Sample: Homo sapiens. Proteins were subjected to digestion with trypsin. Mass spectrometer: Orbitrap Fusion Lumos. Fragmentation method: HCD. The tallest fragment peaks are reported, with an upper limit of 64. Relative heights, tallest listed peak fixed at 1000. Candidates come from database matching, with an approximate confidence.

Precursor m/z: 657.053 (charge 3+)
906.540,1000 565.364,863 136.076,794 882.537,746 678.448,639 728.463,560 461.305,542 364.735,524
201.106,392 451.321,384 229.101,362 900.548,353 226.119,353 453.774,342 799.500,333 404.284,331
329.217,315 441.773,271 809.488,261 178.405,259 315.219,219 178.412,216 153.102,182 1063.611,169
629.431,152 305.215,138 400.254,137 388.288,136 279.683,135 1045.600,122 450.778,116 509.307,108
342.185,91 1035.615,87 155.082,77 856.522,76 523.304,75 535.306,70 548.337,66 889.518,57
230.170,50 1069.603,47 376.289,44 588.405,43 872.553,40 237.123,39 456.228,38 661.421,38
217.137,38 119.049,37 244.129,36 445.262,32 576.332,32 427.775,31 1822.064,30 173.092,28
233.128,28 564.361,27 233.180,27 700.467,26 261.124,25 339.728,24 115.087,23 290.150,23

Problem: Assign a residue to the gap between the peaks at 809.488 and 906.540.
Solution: Peak-to-peak difference 97.052; matches proline (P), residue mass 97.053.

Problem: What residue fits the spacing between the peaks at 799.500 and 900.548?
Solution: It works out to 101.048, which fits threonine (T) (residue mass 101.048).

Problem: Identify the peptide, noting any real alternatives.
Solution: [TMTpro]-VGPVAATYPMLNK[TMTpro]
Confidence in the match: 99%
Other contenders: none found

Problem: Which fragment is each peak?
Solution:
906.540 → y5
565.364 → y2
136.076 → Y immonium
882.537 → b7-H2O
678.448 → y3
728.463 → b5
461.305 → b2
201.106 → internal PM-CO
451.321 → y1
229.101 → internal PM
900.548 → b7
226.119 → internal AAT-H2O
453.774 → y5^2
799.500 → b6
404.284 → b1
809.488 → y4
1063.611 → b8
305.215 → tag ion
1045.600 → b8-H2O
342.185 → internal PML
1035.615 → a8
155.082 → internal GP
535.306 → y6^2
548.337 → y2-NH3
889.518 → y5-NH3
1069.603 → y6
376.289 → a1
872.553 → a7
456.228 → internal PMLN
661.421 → y3-NH3
244.129 → internal AAT
445.262 → y5-NH3^2
173.092 → internal AT
233.128 → internal YP-CO
700.467 → a5
261.124 → internal YP
339.728 → y3^2

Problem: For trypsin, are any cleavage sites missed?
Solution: The peptide contains none.

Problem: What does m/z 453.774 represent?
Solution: Peak at m/z 453.774, assigned y5^2: the last 5 residues (PMLNK), charge 2+.

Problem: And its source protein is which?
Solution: Inositol-3-phosphate synthase 1 (ISYNA1, Q9NPH2), residues 518 to 530.

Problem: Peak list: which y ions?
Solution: y1, y2, y3, y4, y5 and y6.